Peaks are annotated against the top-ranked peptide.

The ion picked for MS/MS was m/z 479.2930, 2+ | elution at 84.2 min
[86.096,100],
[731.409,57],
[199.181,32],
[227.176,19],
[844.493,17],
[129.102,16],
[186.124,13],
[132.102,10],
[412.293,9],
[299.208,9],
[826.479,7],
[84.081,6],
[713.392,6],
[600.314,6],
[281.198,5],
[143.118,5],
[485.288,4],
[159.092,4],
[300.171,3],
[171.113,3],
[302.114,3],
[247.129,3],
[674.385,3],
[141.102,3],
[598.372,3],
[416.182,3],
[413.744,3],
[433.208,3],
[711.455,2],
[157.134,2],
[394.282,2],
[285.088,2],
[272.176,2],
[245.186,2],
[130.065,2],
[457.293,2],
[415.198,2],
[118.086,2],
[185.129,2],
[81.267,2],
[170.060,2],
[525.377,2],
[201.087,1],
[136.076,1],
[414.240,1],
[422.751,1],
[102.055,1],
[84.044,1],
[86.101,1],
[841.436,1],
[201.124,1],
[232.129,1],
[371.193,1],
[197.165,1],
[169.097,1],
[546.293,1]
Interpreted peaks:
132.102,y1
247.129,y2
433.208,y3
546.293,y4
674.385,y5
731.409,y6
844.493,y7
422.751,y7++
227.176,b2
412.293,b4
525.377,b5
711.455,b6
826.479,b7
413.744,b7++
415.198,y3-H2O
713.392,y6-H2O
414.240,y7-NH3++
394.282,b4-H2O
199.181,a2
143.118,LG-CO internal
171.113,LG internal
186.124,GK internal
272.176,IW-CO internal
299.208,LGK internal
300.171,IW internal
302.114,WD internal
485.288,GKIW internal
84.081,K-NH3 immonium
86.096,L/I immonium
159.092,W immonium
Proposed sequence: ILGKIWDL
Certainty: 0.99
Molecular formula: C47H76N10O11; Theoretical neutral mass: 956.5695 Da; Precursor mass error: +2.0 ppm; Bonds covered: 7 of 7; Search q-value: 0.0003

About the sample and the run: Species sampled: Homo sapiens. Conditions of this sample: run type: fraction series; strain: SK-N-MC expressing HLA-A*02:01; material: cells; health: Ewing sarcoma; treatment: interferon gamma; dose: 100 IU/mL; time: 24 h; extract: HLA class I peptides (bb7.2 immunoprecipitation); fraction: 4. The experiment did not involve protease digestion of the sample. Tandem mass spectra were obtained on Orbitrap Fusion by means of HCD fragmentation.